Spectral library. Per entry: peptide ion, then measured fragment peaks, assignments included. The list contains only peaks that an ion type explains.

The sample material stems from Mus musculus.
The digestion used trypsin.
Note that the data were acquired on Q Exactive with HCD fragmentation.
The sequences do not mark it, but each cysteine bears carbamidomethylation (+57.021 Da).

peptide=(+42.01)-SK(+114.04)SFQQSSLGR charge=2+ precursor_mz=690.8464
120.08		17 "Imm-F"
175.12		98 "y1"
232.14		285 "y2"
312.16		26 "int(K(+114.04)S-H2O)"
330.18		61 "int(K(+114.04)S)"
345.22		85 "y3"
354.18		204 "b2-H2O"
372.19		82 "b2"
432.26		190 "y4"
441.21		53 "b3-H2O"
459.22		68 "b3"
477.25		29 "int(K(+114.04)SF)"
519.29		375 "y5"
588.28		55 "b4-H2O"
606.29		21 "b4"
617.81		32 "y10-NH3++"
626.32		162 "y10++"
630.32		28 "y6-NH3"
647.35		415 "y6"
757.39		23 "y7-H2O"
758.38		94 "y7-NH3"
775.40		435 "y7"
922.47		518 "y8"
991.49		62 "y9-H2O"
992.48		78 "y9-NH3"
1009.50		1000 "y9"
Chance of being right: 99%

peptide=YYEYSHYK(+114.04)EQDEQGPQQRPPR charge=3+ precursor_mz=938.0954
299.14		1000 "a2"
327.13		494 "b2"
369.23		258 "y3"
456.18		428 "b3"
532.29		157 "y9++"
596.81		789 "y10++"
782.88		110 "y13++"
783.37		186 "y13++ isotope"
843.34		116 "b6"
932.43		559 "p-NH3+++"
985.47		404 "y15++"
1006.40		127 "b7"
1054.01		469 "y16++"
1054.51		981 "y16++ isotope"
1097.53		312 "y17++"
1179.05		131 "y18++"
1243.58		172 "y19++"
Chance of being right: 99%

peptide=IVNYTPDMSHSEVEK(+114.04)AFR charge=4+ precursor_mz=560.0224
175.12		151 "y1"
185.16		769 "a2"
213.09		46 "int(PD)"
213.16		291 "b2"
214.12		183 "int(VN)"
250.12		493 "int(NY-CO)"
278.11		280 "int(NY)"
322.18		42 "y2"
327.20		144 "b3"
379.16		58 "int(NYT)"
393.22		185 "y3"
549.59		75 "y13+++"
608.80		143 "y9++"
635.36		127 "y4"
652.32		83 "y10++"
717.84		133 "y11++"
764.40		161 "y5"
775.36		260 "y12++"
814.87		68 "y13-H2O++"
815.38		148 "y13-NH3++"
823.88		1000 "y13++"
863.48		135 "y6"
874.41		303 "y14++"
955.94		55 "y15++"
992.52		143 "y7"
1079.54		296 "y8"
Chance of being right: 99%

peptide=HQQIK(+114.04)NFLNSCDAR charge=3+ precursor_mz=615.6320
133.04		37 "Imm-C(cam)"
175.12		87 "y1"
246.16		544 "y2"
249.10		67 "b2-NH3"
266.12		263 "b2"
361.18		57 "y3"
376.17		75 "b3-H2O"
394.18		216 "b3"
479.27		51 "a4"
497.24		52 "b7-NH3++"
505.76		61 "b7++"
507.27		393 "b4"
521.22		134 "y4"
608.25		444 "y5"
705.26		73 "y6-NH3"
722.29		1000 "y6"
749.40		72 "b5"
835.37		502 "y7"
846.42		67 "b6-NH3"
863.44		80 "b6"
982.44		79 "y8"
1096.49		173 "y9"
Chance of being right: 99%

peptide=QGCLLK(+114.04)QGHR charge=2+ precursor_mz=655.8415
175.12		392 "y1"
329.09		493 "b3-NH3"
369.20		366 "y3"
497.26		518 "y4"
646.83		839 "p-H2O++"
647.33		1000 "p-NH3++"
739.39		554 "y5"
852.47		380 "y6"
965.56		180 "y7"
Chance of being right: 99%

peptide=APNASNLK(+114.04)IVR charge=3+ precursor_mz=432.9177
141.10		459 "a2"
158.09		130 "y1-NH3"
169.10		127 "b2"
175.12		391 "y1"
186.09		97 "int(NA)"
212.10		144 "int(PN)"
274.19		383 "y2"
283.14		171 "b3"
315.21		68 "y4++"
338.87		59 "y8+++"
354.18		65 "b4"
356.23		24 "int(LK(+114.04))"
371.75		79 "y5++"
387.27		1000 "y3"
409.24		46 "y10+++"
472.29		48 "y7++"
484.22		102 "int(PNASN)"
507.81		150 "y8++"
537.24		52 "b6-H2O"
555.25		94 "b6"
597.30		81 "int(PNASNL)"
604.84		28 "y10-NH3++"
613.36		66 "y10++"
629.41		402 "y4"
651.31		26 "b7-NH3"
668.33		75 "b7"
742.49		81 "y5"
856.53		41 "y6"
943.56		122 "y7"
1014.60		52 "y8"
Chance of being right: 99%